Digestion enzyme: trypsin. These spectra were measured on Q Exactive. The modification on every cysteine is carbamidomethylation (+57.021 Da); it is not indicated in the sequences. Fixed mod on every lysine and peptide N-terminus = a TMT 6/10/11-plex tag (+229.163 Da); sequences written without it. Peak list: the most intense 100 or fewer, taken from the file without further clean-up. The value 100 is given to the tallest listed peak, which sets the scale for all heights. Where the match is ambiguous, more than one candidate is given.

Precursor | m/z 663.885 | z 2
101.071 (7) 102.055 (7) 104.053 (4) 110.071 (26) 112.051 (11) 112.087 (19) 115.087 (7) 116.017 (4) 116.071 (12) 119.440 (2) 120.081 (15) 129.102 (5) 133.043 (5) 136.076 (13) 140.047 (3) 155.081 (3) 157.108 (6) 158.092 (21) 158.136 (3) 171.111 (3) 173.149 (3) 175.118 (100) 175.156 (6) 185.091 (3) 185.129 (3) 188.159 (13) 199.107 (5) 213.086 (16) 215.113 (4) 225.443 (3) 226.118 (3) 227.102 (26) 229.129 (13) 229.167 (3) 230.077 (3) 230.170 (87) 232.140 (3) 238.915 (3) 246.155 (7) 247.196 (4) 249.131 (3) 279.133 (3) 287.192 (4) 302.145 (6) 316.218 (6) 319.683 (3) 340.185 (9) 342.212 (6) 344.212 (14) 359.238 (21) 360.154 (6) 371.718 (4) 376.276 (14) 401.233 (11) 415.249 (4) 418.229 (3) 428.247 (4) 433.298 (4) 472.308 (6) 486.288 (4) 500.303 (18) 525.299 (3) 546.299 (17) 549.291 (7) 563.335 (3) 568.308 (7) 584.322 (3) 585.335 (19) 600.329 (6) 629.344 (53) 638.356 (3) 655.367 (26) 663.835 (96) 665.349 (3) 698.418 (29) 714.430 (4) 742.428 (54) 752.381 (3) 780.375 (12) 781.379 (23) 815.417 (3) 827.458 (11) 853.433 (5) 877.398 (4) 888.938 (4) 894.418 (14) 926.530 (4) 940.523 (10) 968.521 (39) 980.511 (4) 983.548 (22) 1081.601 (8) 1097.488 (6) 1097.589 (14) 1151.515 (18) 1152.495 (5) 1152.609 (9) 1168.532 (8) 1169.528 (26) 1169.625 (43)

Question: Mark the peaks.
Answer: 175.12 y1, 230.17 whole tag, 742.43 b5, 629.34 b4, 968.52 b7, 698.42 y6, 227.10 internal PE, 655.37 p-17^2, 983.55 y9, 158.09 y1-17, 359.24 y3, 585.34 y5, 112.09 imm R-17, 500.30 b3, 344.21 b1, 229.13 y2-17, 401.23 b2, 827.46 y7, 940.52 a7, 340.19 internal ELP, 1081.60 b8, 102.06 imm E, 568.31 y5-17, 246.16 y2, 157.11 y1-18, 342.21 y3-17, 472.31 a3, 316.22 a1, 199.11 internal PE-28, 926.53 y8, 714.43 a5, 185.13 internal IA

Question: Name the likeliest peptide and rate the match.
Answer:
  NGVELPEIAR (very high)